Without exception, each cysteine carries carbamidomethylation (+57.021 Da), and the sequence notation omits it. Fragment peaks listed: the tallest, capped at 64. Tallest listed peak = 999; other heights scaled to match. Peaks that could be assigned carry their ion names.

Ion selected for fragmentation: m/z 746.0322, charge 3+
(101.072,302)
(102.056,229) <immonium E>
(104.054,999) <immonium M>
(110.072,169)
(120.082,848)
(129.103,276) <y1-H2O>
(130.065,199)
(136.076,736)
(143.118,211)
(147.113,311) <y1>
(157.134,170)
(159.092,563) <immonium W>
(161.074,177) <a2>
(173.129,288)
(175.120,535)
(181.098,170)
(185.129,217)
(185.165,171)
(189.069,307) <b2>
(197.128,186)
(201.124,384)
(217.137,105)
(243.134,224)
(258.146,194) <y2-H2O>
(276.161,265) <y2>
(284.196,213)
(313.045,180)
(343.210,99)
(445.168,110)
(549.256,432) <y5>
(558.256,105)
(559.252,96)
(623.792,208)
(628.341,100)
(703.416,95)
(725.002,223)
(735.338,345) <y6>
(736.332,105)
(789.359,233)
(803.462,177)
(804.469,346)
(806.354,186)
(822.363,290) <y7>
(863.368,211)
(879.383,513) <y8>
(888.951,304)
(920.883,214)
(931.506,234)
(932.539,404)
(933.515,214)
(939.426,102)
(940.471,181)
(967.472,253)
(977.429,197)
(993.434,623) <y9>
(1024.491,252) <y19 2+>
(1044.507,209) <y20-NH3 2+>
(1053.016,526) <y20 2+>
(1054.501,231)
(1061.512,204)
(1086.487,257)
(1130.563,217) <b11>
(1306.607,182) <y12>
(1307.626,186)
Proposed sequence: MGN(+0.98)GTVVRNSLLNGSWGSEEK 70%; else MGNGTVVRN(+0.98)SLLNGSWGSEEK 30%
Neutral mass: 2235.075 Da

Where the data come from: Organism: Homo sapiens. Proteins were subjected to digestion with trypsin. Frag. method: HCD.